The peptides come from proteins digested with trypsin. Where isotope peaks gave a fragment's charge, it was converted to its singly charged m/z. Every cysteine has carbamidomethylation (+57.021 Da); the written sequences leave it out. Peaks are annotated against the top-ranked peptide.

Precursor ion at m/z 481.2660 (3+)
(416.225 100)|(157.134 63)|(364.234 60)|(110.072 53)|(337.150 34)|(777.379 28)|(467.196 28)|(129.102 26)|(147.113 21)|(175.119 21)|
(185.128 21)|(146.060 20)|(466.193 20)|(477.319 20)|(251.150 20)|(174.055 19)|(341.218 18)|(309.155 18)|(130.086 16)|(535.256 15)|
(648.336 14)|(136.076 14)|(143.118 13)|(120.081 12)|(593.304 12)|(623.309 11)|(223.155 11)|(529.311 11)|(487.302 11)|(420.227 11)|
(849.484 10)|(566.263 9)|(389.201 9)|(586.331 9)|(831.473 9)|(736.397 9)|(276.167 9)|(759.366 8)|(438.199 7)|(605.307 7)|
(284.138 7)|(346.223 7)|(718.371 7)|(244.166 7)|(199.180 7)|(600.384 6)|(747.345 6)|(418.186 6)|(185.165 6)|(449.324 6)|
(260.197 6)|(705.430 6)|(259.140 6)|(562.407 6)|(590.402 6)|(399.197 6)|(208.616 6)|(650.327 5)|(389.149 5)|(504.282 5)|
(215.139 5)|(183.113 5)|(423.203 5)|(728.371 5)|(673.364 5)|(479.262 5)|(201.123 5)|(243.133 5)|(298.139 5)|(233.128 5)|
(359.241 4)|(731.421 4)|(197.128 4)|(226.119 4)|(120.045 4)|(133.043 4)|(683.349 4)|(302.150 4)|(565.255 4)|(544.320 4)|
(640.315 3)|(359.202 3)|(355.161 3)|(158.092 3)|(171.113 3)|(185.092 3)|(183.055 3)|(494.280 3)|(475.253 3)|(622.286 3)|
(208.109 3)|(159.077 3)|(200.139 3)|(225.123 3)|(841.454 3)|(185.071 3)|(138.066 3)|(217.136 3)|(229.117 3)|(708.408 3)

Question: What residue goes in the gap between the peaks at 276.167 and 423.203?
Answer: The gap comes to 147.036. The residue that fits is methionine (M) with oxidation, residue mass 147.035.

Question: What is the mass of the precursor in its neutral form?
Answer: Subtract 1.00728 from the m/z and multiply the result by 3: 1440.776 Da.

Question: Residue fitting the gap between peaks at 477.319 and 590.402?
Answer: The residue matching the gap of 113.083 is leucine or isoleucine (L/I), residue mass 113.084.

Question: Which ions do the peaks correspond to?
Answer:
m/z 175.119: y1 +R
m/z 276.167: y2 +T
m/z 423.203: y3 +M[Oxidation]
m/z 593.304: y5 +IG
m/z 650.327: y6 +G
m/z 364.234: b3 +LLH
m/z 477.319: b4 +I
m/z 590.402: b5 +I
m/z 705.430: b6 +D
m/z 849.484: b8 +SG
m/z 158.092: y1-NH3
m/z 259.140: y2-NH3
m/z 359.202: y3-CH4SO
m/z 416.225: y4-CH4SO
m/z 529.311: y5-CH4SO
m/z 586.331: y6-CH4SO
m/z 673.364: y7-CH4SO
m/z 418.186: y8-NH3++
m/z 346.223: b3-H2O
m/z 831.473: b8-H2O
m/z 199.180: a2
m/z 449.324: a4
m/z 562.407: a5
m/z 479.262: HIID internal
m/z 110.072: imm(H)

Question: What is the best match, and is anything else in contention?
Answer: {"LLHIIDSGIGM[Oxidation]TR": "very strong"}

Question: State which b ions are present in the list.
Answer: b3, b4, b5, b6 and b8.

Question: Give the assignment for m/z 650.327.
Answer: That's y6 at m/z 650.327, in other words the last 6 residues (GIGMTR), charge 1+.

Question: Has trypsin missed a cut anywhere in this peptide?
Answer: Count: 0.